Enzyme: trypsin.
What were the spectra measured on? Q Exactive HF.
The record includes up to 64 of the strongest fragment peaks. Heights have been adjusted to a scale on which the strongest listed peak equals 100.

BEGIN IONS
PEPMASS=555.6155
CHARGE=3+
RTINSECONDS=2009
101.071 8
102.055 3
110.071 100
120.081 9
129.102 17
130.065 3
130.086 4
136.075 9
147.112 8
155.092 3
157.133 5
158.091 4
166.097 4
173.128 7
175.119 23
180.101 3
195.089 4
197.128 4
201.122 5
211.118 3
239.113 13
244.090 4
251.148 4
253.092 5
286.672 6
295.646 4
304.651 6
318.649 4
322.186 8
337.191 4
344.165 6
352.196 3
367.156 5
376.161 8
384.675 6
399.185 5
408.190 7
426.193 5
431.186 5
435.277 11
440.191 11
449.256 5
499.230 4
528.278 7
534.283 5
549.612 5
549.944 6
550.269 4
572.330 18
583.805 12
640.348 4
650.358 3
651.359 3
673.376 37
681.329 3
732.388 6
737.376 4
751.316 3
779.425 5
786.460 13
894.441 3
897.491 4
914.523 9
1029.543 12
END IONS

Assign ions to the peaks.
175.12 = y1, 322.19 = y2, 572.33 = y4, 673.38 = y5, 337.19 = y5++, 786.46 = y6, 914.52 = y7, 1029.54 = y8, 583.81 = y9++, 640.35 = y10++, 239.11 = b2, 499.23 = b4, 318.65 = b5++, 751.32 = b6, 376.16 = b6++, 440.19 = b7++, 158.09 = y1-NH3, 897.49 = y7-NH3, 367.16 = b6-H2O++, 431.19 = b7-H2O++, 211.12 = a2, 534.28 = p-CH4SO+++, 549.61 = p-H2O+++, 549.94 = p-NH3+++, 244.09 = int DQ, 251.15 = int IH, 253.09 = int HD, 352.20 = int ITH, 101.07 = Imm-Q, 110.07 = Imm-H, 120.08 = Imm-F

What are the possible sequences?
HTM(+15.99)IHDQITHLFR (confident, 99%)

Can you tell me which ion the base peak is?
The signal at m/z 110.071 corresponds to Imm-H, namely the immonium ion of histidine.